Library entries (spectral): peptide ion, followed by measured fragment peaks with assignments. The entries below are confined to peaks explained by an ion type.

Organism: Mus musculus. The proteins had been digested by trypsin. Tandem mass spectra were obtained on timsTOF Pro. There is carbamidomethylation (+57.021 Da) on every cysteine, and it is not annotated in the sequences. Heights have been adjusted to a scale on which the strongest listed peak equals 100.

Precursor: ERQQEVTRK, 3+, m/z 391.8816
286.152 7 b2
372.206 8 y6-17^2
396.197 25 b3-18
404.262 100 y3
503.329 71 y4
524.260 23 b4-18
542.269 64 b4
614.359 8 y5-18
632.371 53 y5
671.309 34 b5
743.406 9 y6-17
1027.562 26 y8-17
1044.599 32 y8
1173.630 27 p
Conf.: confident

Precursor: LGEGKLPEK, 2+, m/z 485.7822
276.156 4 y2
372.187 4 int(GEGK)
373.208 35 y3
467.260 11 b5-18
580.343 5 b6-18
598.354 18 b6
614.384 6 y5
671.408 36 y6
695.409 3 b7
782.440 13 y7-18
800.451 28 y7
824.449 5 b8
839.464 8 y8-18
857.471 100 y8
970.561 30 p
Conf.: confident

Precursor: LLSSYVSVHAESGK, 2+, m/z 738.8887
338.133 6 int(SSY)
536.306 6 a5
564.306 10 b5
628.303 27 y6
663.378 6 b6
727.371 16 y7
814.403 82 y8
913.475 49 y9
1057.573 6 b10
1076.546 19 y10
1163.570 24 y11
1250.602 100 y12
1363.684 24 y13
Conf.: confident

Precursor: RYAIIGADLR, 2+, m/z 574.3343
288.203 7 y2
504.294 1 b4
531.287 1 y5
617.378 2 b5
644.372 1 y6
674.400 1 b6
828.492 2 y8
843.436 4 b8-17
860.461 23 b8
991.558 3 y9
1147.657 100 p
Conf.: confident